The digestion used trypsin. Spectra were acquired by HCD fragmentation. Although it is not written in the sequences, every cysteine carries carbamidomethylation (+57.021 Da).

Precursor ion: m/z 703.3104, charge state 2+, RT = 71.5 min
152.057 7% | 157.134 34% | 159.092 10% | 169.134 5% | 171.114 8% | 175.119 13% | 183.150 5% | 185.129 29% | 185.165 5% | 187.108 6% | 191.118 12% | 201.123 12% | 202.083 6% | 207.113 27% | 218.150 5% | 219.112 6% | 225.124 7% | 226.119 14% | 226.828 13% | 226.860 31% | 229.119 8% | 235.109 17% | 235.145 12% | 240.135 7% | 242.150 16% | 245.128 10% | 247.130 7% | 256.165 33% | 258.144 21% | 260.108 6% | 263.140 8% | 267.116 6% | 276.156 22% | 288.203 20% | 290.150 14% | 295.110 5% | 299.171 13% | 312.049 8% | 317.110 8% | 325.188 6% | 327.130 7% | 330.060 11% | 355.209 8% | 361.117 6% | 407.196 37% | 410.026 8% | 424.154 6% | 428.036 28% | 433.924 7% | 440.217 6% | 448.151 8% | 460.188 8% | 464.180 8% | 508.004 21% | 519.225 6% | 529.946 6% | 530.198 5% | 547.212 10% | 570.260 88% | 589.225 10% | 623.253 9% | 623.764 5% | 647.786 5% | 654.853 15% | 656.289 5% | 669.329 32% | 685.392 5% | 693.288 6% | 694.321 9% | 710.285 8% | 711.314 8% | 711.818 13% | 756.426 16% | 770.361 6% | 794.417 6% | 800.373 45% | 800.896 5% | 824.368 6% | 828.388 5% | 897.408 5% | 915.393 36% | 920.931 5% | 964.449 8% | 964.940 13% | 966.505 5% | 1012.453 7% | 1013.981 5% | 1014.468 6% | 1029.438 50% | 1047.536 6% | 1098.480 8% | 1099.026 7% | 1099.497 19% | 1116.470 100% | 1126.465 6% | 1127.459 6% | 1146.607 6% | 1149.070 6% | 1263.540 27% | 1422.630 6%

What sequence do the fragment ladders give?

A precursor at m/z 703.3104 with charge 2+ means a neutral mass of 1404.606 Da.

Start at 19.018 (water plus a proton) and follow the y series from the C-terminus:
y2 276.156: +257.138 = a mass that would fit E + K, or R + T
y3 407.196: +131.040 = M
y4 570.260: +163.064 = Y
y5 669.329: +99.069 = V
y6 800.373: +131.044 = M
y7 915.393: +115.020 = D
y8 1029.438: +114.045 = N
y9 1116.470: +87.032 = S
y10 1263.540: +147.070 = F
The gap from the last y ion to the whole peptide (MH+) is 142.07, which corresponds to a gap consistent with A + A

Reading, N- to C-terminus: [142.07 Da]FSNDMVYM[257.138 Da] (unresolved stretches are given as masses).

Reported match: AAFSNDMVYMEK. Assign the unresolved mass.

142.07: AA, 142.074 by calculation
257.138: EK, 257.138 by calculation
Calculated mass 1404.605 Da; observed 1404.606 Da.

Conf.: 99%
Peak identities: y2-H2O at 258.144, y2 at 276.156, b3 at 290.150, int(SND) at 317.110, int(NDM) at 361.117, y3 at 407.196, int(YME) at 424.154, int(SNDM) at 448.151, int(NDMV) at 460.188, int(FSND) at 464.180, y4 at 570.260, b6-NH3 at 589.225, y10-NH3++ at 623.764, y5 at 669.329, y6 at 800.373, y7 at 915.393, y8 at 1029.438, y9 at 1116.470, y10 at 1263.540